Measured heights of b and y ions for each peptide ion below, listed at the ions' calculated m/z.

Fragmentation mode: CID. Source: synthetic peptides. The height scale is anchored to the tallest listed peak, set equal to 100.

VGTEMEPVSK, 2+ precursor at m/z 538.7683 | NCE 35
157.097 1 b2
234.145 43 y2
258.145 13 b3
333.213 3 y3
387.187 24 b4
410.199 3 y7++
430.266 91 y4
460.723 93 y8++
489.234 7 y9++
518.228 25 b5
559.309 51 y5
647.271 42 b6
690.349 100 y6
744.323 4 b7
819.392 49 y7
843.392 69 b8
920.439 33 y8
930.424 10 b9
977.461 36 y9

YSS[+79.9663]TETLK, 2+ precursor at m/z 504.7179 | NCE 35
147.113 5 y1
245.647 1 y4++
251.103 71 b2
260.197 11 y2
361.245 23 y3
379.670 6 y6++
418.101 17 b3
423.186 7 y7++
490.287 30 y4
591.335 34 y5
648.191 5 b5
749.239 4 b6
758.333 100 y6
845.365 48 y7
862.323 4 b7

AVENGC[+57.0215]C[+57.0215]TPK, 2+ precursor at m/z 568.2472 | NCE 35
171.113 14 b2
244.166 44 y2
300.155 14 b3
345.213 20 y3
361.652 3 y6++
414.198 9 b4
418.673 3 y7++
471.220 8 b5
483.194 100 y8++
505.244 31 y4
532.729 16 y9++
631.250 6 b6
665.275 17 y5
722.296 33 y6
791.281 11 b7
836.339 62 y7
892.329 41 b8
965.382 58 y8
989.382 6 b9

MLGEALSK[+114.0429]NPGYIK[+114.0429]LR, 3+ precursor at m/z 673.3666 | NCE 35
245.132 16 b2
288.203 6 y2
302.153 7 b3
322.216 2 y4++
403.748 6 y5++
431.196 11 b4
432.259 4 y6++
472.747 2 b8++
480.785 42 y7++
502.233 10 b5
530.341 31 y3
537.806 20 y8++
578.295 4 b10++
606.806 6 b11++
615.317 21 b6
643.425 35 y4
658.875 18 y9++
688.337 7 b12++
702.349 62 b7
744.879 4 b13++
758.933 28 y11++
794.452 41 y12++
806.488 15 y5
858.973 9 y13++
863.510 10 y6
865.948 9 b14++
887.484 100 y14++
922.490 5 b15++
944.487 28 b8
960.562 22 y7
1058.530 17 b9
1074.605 5 y8

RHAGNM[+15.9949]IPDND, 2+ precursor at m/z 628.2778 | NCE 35
248.088 4 y2
294.167 5 b2
342.156 1 b6++
363.115 2 y3
365.204 3 b3
398.698 3 b7++
422.226 2 b4
460.167 87 y4
504.738 10 b9++
550.227 1 y10++
561.759 20 b10++
573.251 4 y5
683.304 4 b6
796.388 100 b7
891.351 1 y8
962.388 3 y9
1008.468 5 b9

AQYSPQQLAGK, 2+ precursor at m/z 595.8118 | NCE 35
200.103 27 b2
204.134 6 y2
275.171 7 y3
363.166 23 b3
371.216 5 y7++
388.255 5 y4
414.732 1 y8++
450.198 14 b4
496.264 21 y9++
516.314 3 y5
560.293 4 y10++
675.310 2 b6
741.425 42 y7
803.368 3 b7
828.457 72 y8
916.452 8 b8
987.489 12 b9
991.521 100 y9
1044.511 3 b10

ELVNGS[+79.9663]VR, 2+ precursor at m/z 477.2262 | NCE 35
175.119 42 y1
243.134 23 b2
249.607 3 y4++
274.187 21 y2
306.629 7 y5++
342.202 14 b3
356.163 39 y6++
412.705 41 y7++
441.186 31 y3
456.245 35 b4
498.207 50 y4
513.267 3 b5
612.250 100 y5
680.265 9 b6
711.319 34 y6
779.333 10 b7
824.403 5 y7

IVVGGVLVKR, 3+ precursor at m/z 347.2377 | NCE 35
213.160 14 b2
312.228 1 b3
336.232 2 y6++
364.742 6 y7++
414.277 100 y8++
426.271 8 b5
463.811 6 y9++

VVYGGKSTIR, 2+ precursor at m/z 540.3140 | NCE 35
175.119 3 y1
199.144 4 b2
331.203 2 y6++
359.714 6 y7++
362.207 4 b3
389.251 2 y3
419.229 2 b4
441.246 100 y8++
476.283 12 y4
490.780 20 y9++
604.378 3 y5
661.399 7 y6
718.421 22 y7
881.484 28 y8
905.509 1 b9

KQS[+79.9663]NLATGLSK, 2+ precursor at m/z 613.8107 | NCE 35
234.145 40 y2
257.161 32 b2
326.147 32 b5++
345.213 11 y7++
347.229 8 y3
361.665 2 b6++
404.250 60 y4
424.159 11 b3
440.700 13 b8++
485.734 2 y9++
497.242 4 b9++
505.298 100 y5
538.202 10 b4
540.758 22 b10++
549.763 27 y10++
576.335 79 y6
651.286 16 b5
689.419 36 y7
722.323 37 b6
803.462 85 y8
823.371 16 b7
880.392 9 b8
970.461 49 y9
993.477 40 b9
1080.509 35 b10
1098.519 12 y10

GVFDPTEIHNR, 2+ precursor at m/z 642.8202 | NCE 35
289.162 8 y2
304.166 8 b3
385.201 4 y6++
419.193 15 b4
426.221 23 y3
433.728 92 y7++
491.241 23 y8++
498.743 4 b9++
516.245 15 b5
539.305 23 y4
555.764 12 b10++
564.775 69 y9++
614.309 19 y10++
617.293 15 b6
668.347 12 y5
746.336 8 b7
769.395 19 y6
859.420 8 b8
866.448 100 y7
981.475 15 y8
996.479 8 b9
1110.521 12 b10
1128.543 8 y9